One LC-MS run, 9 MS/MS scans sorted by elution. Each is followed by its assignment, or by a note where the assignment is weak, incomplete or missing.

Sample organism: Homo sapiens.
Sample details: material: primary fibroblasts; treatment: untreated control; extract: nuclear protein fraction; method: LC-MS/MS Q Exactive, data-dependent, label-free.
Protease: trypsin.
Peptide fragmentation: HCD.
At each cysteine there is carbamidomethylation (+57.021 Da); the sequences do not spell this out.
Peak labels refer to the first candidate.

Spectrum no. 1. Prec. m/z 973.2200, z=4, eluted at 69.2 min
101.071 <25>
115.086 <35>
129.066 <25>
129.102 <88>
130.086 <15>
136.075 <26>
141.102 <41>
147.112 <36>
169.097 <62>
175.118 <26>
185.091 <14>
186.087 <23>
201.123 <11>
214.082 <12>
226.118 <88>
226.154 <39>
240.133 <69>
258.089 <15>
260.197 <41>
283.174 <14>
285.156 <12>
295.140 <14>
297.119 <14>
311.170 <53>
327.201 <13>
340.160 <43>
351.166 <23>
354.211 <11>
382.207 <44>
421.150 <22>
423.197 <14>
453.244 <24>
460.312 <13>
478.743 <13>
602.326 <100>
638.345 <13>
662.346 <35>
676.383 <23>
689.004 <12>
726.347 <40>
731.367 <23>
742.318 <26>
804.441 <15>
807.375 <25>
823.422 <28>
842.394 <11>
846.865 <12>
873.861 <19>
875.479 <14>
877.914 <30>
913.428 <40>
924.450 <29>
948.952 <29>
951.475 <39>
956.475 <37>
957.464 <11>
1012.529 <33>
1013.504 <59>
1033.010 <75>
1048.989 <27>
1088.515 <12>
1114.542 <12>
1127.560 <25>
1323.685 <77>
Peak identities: Q immonium 101.071; y1-H2O 129.102; y1-NH3 130.086; y1 147.112; b3-H2O 214.082; int(PAA) 240.133; y2 260.197; int(AAAA) 285.156; int(PAAA) 311.170; int(TPK) 327.201; int(PAAAA) 382.207; int(VDHA) 423.197; int(PAAAAA) 453.244; y4 460.312; int(PKPSVE) 638.345; y12²⁺ 662.346; y6 676.383; y20³⁺ 689.004; y7 804.441; y15²⁺ 842.394; y8 875.479; y16²⁺ 877.914; b18²⁺ 913.428; y18²⁺ 948.952; y9 1012.529; y21-NH3²⁺ 1088.515; y10 1127.560; y12 1323.685
Candidate peptides:
#1 GSSPQN[+0.9840]TTTPKPSVEGQQPAAAAACEPVDHAQSESILK: 0.25
#2 GSSPQNTTTPKPSVEGQQPAAAAACEPVDHAQSESILK with an M+1 precursor: 0.20
#3 GSSPQ[+0.9840]NTTTPKPSVEGQQPAAAAACEPVDHAQSESILK: 0.15
#4 GSSPQNTTTPKPSVEGQQ[+0.9840]PAAAAACEPVDHAQSESILK: 0.15

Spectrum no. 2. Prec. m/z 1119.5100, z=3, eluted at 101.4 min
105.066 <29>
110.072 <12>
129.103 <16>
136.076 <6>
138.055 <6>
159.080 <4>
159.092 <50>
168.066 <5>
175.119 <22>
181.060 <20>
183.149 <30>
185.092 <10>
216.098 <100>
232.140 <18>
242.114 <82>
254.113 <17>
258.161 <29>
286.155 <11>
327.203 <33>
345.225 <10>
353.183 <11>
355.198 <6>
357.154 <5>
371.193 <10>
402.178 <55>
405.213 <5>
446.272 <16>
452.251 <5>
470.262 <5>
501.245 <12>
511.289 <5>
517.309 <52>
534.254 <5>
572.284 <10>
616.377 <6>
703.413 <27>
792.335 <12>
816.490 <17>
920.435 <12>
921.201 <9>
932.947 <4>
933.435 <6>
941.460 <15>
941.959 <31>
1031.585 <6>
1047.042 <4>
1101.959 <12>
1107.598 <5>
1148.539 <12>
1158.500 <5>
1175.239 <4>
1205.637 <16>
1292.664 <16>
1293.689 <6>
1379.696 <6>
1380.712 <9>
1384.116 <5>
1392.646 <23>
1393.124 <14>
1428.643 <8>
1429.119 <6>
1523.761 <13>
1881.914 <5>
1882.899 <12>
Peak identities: H immonium 110.072; W immonium 159.092; y1 175.119; b2 216.098; y2-H2O 286.155; int(PSSV) 371.193; b3 402.178; y3 405.213; int(PSSVV) 470.262; b4 501.245; y4 534.254; b5 572.284; y6 792.335; y7 920.435; y18²⁺ 1101.959; y9 1148.539; y19²⁺ 1158.500; y24-H2O²⁺ 1384.116; y24²⁺ 1393.124; y25²⁺ 1428.643
Candidate peptides:
#1 SQWVAPSSVVLHDEGQN[+0.9840]EEDVEKEEETER: 0.50
#2 SQWVAPSSVVLHDEGQ[+0.9840]NEEDVEKEEETER: 0.40
Positional isomers that this scan does not fully resolve.
Probable second peptide in the scan: SGPLPSSSGSSSSSSQLSVATLGR (2+), giving y2 232.140; b3 242.114; y3 345.225; b4 355.198; y4 446.272; b5 452.251; y5 517.309; y6 616.377; y7 703.413; y10 1031.585; y16 1523.761; y20 1881.914

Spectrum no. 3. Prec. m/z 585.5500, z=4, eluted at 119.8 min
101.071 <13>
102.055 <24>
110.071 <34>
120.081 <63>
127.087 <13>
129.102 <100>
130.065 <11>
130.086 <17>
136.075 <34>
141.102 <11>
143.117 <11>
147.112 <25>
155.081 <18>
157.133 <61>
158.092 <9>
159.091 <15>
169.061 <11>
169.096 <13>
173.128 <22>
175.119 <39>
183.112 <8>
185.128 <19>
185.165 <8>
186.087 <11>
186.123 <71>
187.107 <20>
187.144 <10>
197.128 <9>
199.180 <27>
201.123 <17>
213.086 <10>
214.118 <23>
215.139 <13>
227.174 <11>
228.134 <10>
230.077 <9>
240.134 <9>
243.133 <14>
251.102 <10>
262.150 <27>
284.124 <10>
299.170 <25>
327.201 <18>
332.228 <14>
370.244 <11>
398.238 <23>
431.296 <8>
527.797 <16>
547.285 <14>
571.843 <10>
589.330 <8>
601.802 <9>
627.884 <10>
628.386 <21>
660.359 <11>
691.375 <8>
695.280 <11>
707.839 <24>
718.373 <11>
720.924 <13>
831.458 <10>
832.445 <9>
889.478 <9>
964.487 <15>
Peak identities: E immonium 102.055; H immonium 110.071; y1-H2O 129.102; y1-NH3 130.086; y1 147.112; a2 157.133; W immonium 159.091; b2 185.128; b3 299.170; int(INV) 327.201; y3 332.228; a4 370.244; b4 398.238; y4 431.296; y10²⁺ 601.802; y6 691.375; y12²⁺ 707.839; y8 964.487
Candidate peptides:
#1 AINVLLEGN[+0.9840]PDTHSWEMVGKK: 0.70
#2 AINVLLEGNPDTHSWEMVGKK with an M+1 precursor: 0.25
Either deamidation, or the instrument picked a heavier isotope.

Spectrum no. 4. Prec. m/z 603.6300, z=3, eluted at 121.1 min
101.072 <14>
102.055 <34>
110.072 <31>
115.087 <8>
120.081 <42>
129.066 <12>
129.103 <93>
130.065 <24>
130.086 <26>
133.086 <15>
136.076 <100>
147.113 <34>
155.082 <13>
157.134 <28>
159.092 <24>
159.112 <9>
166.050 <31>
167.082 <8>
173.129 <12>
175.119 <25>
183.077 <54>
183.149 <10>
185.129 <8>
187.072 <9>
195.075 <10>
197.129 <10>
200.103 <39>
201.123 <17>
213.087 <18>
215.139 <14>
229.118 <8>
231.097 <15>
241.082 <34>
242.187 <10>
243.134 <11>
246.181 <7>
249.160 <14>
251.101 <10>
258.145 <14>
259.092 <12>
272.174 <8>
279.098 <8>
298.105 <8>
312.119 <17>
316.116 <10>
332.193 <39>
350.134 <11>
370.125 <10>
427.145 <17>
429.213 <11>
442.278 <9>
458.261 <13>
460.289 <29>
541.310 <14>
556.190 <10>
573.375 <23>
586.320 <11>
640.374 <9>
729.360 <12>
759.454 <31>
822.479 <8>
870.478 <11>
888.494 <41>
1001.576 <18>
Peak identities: Q immonium 101.072; E immonium 102.055; y1-H2O 129.103; y1-NH3 130.086; Y immonium 136.076; y1 147.113; W immonium 159.092; b2-NH3 183.077; b2 200.103; y2-NH3 258.145; int(EAD-H2O) 298.105; b3-NH3 312.119; int(EAD) 316.116; y3 332.193; int(ADY) 350.134; int(IEW) 429.213; y4-H2O 442.278; y4 460.289; y5 573.375; y6 759.454; y7-H2O 870.478; y7 888.494; y8 1001.576
Candidate peptides:
#1 AQEEADYIEWLKGQK with an M+1 precursor: 0.90
Elemental formula: C81H122N20O27
Backbone bonds with an ion: 8 of 14

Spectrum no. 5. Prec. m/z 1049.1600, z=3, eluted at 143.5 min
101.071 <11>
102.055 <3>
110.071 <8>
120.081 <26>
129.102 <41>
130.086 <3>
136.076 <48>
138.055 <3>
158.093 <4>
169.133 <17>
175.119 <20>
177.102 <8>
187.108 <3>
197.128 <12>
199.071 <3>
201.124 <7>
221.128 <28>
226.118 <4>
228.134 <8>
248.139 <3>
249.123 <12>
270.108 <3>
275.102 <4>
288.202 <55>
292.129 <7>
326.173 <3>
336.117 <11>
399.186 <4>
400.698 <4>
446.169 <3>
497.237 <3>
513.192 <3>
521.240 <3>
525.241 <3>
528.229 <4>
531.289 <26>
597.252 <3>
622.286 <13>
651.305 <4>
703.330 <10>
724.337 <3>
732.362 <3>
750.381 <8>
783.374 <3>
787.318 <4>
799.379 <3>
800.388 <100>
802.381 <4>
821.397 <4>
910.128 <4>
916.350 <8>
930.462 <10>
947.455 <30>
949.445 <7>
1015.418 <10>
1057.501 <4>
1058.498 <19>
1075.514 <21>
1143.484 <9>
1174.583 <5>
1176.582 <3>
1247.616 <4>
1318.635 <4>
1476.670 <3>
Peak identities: Q immonium 101.071; E immonium 102.055; H immonium 110.071; F immonium 120.081; Y immonium 136.076; y1-NH3 158.093; y1 175.119; int(SV) 187.108; int(SL) 201.124; a2 221.128; int(VQ) 228.134; b2 249.123; int(PGD) 270.108; y2 288.202; int(YQ) 292.129; y7²⁺ 400.698; int(PGDQD) 513.192; y4 531.289; y12-NH3²⁺ 651.305; y6 703.330; b8-H2O 799.379; y7 800.388; b9 930.462; y8 947.455; y9-H2O 1057.501; y9-H2O+i 1058.498; y9 1075.514; y10 1174.583; y12 1318.635; b29-H2O²⁺ 1476.670
Candidate peptides:
#1 TFSGSLSHLGESSSYQGTGSVQFPGDQDLR with an M+1 precursor: 0.90
Elemental formula: C134H202N38O50
Backbone bonds with an ion: 11 of 29

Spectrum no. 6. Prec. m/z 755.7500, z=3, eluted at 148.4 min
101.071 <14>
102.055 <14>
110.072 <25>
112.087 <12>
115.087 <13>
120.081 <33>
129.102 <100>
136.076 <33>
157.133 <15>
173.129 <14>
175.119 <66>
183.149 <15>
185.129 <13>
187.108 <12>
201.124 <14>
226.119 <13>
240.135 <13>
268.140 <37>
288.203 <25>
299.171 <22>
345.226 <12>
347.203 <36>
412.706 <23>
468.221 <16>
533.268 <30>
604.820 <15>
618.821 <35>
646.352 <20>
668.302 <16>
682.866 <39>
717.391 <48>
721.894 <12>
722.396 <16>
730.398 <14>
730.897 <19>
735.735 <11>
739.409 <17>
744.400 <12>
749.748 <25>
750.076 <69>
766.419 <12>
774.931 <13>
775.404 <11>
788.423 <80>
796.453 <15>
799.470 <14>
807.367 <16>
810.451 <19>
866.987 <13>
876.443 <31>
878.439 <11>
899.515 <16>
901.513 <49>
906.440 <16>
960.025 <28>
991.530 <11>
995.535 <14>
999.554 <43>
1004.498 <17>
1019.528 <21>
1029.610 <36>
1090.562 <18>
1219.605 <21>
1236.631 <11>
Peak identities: Q immonium 101.071; E immonium 102.055; R-NH3 immonium 112.087; int(LA-CO) 157.133; y1 175.119; int(LA) 185.129; b2 268.140; y3 347.203; b7²⁺ 412.706; b4 468.221; y5 533.268; b11²⁺ 618.821; y6 646.352; b6 668.302; b12²⁺ 682.866; y7 717.391; b13-H2O²⁺ 730.398; b13-NH3²⁺ 730.897; b13²⁺ 739.409; precursor-H2O³⁺ 749.748; precursor-NH3³⁺ 750.076; b14-NH3²⁺ 766.419; b14²⁺ 774.931; y8 788.423; y15²⁺ 799.470; b7-NH3 807.367; b15²⁺ 810.451; b16²⁺ 866.987; y17²⁺ 899.515; y9 901.513; b8-NH3 906.440; b18²⁺ 960.025; b19²⁺ 995.535; y19²⁺ 999.554; b9-NH3 1019.528; y10 1029.610; b10-NH3 1090.562; b11-NH3 1219.605; b11 1236.631
Candidate peptides:
#1 [-17.0265]-QRAEAERVLAEKLAAIGEATR: 0.99
Elemental formula: C96H165N31O32
Backbone bonds with an ion: 13 of 20

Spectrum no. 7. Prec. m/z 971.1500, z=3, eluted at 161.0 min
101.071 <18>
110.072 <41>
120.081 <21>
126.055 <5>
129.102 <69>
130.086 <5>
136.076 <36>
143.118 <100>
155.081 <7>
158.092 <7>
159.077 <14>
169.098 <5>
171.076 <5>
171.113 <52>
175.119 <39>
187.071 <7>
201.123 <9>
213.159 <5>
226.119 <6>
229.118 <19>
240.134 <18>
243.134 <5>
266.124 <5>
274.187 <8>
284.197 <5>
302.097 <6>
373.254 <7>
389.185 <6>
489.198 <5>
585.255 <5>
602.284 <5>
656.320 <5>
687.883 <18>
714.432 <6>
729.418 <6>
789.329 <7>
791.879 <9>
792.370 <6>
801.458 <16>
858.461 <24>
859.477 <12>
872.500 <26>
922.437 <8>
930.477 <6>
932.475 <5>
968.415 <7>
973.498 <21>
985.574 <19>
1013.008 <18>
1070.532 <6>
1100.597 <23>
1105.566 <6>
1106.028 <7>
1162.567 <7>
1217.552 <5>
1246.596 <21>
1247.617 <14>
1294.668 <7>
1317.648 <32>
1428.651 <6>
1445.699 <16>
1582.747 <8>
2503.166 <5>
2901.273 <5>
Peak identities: Q immonium 101.071; H immonium 110.072; a2 143.118; y1-NH3 158.092; int(SA) 159.077; b2 171.113; y1 175.119; int(AD) 187.071; int(IS) 201.123; int(VL) 213.159; int(LD) 229.118; int(LE) 243.134; int(HQ) 266.124; y2 274.187; b3 284.197; y3 373.254; y6 729.418; y13²⁺ 791.879; y7 858.461; y8 973.498; y20²⁺ 1105.566; y21²⁺ 1162.567; y10 1246.596; y23-H2O²⁺ 1247.617; y11 1317.648; y12-NH3 1428.651; y12 1445.699; y13 1582.747
Candidate peptides:
#1 AVLDSTNADGISALHQACIDENLEVVR with an M+1 precursor: 0.90
Elemental formula: C121H200N36O45S
Backbone bonds with an ion: 14 of 26

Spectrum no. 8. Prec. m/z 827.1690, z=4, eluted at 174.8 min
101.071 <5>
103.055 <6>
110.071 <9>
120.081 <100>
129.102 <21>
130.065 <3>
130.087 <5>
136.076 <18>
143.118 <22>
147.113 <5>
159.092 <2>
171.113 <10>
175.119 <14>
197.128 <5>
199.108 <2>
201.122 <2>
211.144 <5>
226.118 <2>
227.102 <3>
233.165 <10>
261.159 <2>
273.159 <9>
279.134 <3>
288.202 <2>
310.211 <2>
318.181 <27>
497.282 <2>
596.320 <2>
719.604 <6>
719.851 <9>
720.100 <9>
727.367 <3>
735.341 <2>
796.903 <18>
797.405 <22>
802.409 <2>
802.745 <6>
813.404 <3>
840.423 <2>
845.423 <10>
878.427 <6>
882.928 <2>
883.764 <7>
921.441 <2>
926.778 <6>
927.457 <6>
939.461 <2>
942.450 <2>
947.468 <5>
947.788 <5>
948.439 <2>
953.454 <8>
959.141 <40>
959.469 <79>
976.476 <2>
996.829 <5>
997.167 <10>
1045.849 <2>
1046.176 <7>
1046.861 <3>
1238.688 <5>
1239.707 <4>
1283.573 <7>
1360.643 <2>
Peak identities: Q immonium 101.071; F immonium 120.081; y3³⁺ 130.087; a2 143.118; W immonium 159.092; b2 171.113; y1 175.119; int(PE-CO) 199.108; int(LP) 211.144; int(PE) 227.102; int(LF-CO) 233.165; int(LF) 261.159; b3 318.181; y9²⁺ 596.320; y12²⁺ 796.903; y12²⁺+i 797.405; y19³⁺ 802.409; y19³⁺+i 802.745; y6-NH3 813.404; y20³⁺ 845.423; y14²⁺ 882.928; y21³⁺ 883.764; y22³⁺ 926.778; y23³⁺ 959.141; y23³⁺+i 959.469; y24³⁺ 996.829; y24³⁺+i 997.167; y25³⁺ 1045.849; y25³⁺+i 1046.176
Candidate peptides:
#1 GLFLPEDENLREKGDWSQFTLWQQGRR: 0.90
Elemental formula: C148H221N43O44
Backbone bonds with an ion: 12 of 26

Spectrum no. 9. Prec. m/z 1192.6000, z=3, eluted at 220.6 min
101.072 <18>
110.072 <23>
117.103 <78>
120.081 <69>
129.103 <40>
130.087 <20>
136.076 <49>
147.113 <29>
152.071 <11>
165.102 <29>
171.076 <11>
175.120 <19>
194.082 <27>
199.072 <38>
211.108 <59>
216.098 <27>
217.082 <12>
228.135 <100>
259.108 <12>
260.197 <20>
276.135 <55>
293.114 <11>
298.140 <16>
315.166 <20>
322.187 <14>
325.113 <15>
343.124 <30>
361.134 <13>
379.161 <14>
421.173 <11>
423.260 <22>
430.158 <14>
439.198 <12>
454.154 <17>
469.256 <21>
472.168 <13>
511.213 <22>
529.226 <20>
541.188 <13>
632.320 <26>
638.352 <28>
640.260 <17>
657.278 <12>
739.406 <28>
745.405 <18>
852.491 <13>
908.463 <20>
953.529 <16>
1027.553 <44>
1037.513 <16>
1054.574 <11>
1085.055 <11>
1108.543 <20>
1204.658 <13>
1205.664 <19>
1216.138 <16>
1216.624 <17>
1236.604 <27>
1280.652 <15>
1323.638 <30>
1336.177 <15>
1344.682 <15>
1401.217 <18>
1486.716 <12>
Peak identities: Q immonium 101.072; H immonium 110.072; y1-H2O 129.103; y1-NH3 130.087; Y immonium 136.076; y1 147.113; b2-NH3 211.108; b2 228.135; y2 260.197; b3-NH3 298.140; b3 315.166; int(SGSE) 361.134; int(SQY) 379.161; int(QEY) 421.173; y3 423.260; y5 638.352; b7-H2O 657.278; y6 739.406; y7 852.491; y8 953.529; y17²⁺ 1027.553; y9 1054.574; y18²⁺ 1085.055; y20²⁺ 1216.138; y21²⁺ 1280.652; y22-NH3²⁺ 1336.177; y22²⁺ 1344.682; y23²⁺ 1401.217
Candidate peptides:
#1 VQSGSESVIQEYVDLRTHYSELTTLTSQYIK with an M+1 precursor: 0.90
Elemental formula: C157H248N40O55
Backbone bonds with an ion: 16 of 30